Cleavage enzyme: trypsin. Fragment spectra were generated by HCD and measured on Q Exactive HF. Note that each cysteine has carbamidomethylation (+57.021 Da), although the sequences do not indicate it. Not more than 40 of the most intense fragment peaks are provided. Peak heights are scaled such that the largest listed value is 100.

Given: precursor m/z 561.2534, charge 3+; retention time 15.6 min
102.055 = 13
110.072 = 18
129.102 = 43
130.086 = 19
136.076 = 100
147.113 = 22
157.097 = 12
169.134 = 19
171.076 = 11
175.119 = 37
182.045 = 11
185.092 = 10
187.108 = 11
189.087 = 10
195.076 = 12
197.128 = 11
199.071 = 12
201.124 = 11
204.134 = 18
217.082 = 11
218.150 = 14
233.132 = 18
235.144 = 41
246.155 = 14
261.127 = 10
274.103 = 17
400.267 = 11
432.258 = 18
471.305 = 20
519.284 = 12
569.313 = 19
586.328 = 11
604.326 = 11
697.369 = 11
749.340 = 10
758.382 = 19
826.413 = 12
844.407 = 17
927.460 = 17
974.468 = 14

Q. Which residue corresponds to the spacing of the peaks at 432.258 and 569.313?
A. Difference 137.055, in line with histidine (H) (residue mass 137.059).

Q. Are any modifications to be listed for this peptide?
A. Yes (oxidation on M3).

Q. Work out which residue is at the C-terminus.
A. The residue is arginine (R).

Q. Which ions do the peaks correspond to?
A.
y1 +R 175.119
y2 +A 246.155
y4 +SV 432.258
y5 +H 569.313
y6 +Q 697.369
y7 +E 826.413
y8 +T 927.460
a2 201.124
imm. E 102.055
imm. H 110.072
imm. Y 136.076

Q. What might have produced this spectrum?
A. IDM[Oxidation]SEYTEQHSVAR
Confidence: 99%

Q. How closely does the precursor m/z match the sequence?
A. The expected m/z is 561.2544, making the error -1.8 ppm.

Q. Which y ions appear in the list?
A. y1, y2, y4, y5, y6, y7 and y8.

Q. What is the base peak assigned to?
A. m/z 136.076: imm. Y, the immonium ion of tyrosine.

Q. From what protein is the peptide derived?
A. Clp R domain-containing protein (PHATRDRAFT_51134, B7G704), residues 642 to 655.